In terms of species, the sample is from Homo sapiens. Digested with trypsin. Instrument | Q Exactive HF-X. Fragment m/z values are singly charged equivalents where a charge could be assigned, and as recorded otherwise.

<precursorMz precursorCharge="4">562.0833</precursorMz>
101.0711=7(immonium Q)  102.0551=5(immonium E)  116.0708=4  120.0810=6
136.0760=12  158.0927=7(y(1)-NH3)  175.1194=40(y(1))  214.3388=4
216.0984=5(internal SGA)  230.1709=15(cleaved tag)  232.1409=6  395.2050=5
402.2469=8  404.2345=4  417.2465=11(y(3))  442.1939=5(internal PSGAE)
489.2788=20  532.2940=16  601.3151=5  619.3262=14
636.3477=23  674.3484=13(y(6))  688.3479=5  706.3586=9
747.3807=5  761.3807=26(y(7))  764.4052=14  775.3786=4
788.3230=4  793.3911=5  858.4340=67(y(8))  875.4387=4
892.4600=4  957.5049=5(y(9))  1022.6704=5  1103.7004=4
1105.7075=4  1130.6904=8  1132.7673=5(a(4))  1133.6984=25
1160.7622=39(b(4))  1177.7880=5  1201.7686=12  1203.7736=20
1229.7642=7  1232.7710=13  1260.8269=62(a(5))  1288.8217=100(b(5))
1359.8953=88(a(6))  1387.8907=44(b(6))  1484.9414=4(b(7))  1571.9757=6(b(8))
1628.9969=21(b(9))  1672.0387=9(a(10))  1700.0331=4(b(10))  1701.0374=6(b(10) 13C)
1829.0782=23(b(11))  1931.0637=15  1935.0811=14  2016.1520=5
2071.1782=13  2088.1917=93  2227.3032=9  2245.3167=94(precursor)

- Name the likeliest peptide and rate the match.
  [TMT6plex]-SK[TMT6plex]K[TMT6plex]EQVPSGAELER
Probability correct: 99%
Alternative assignments: none close

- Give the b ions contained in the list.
  b4, b5, b6, b7, b8, b9, b10 and b11.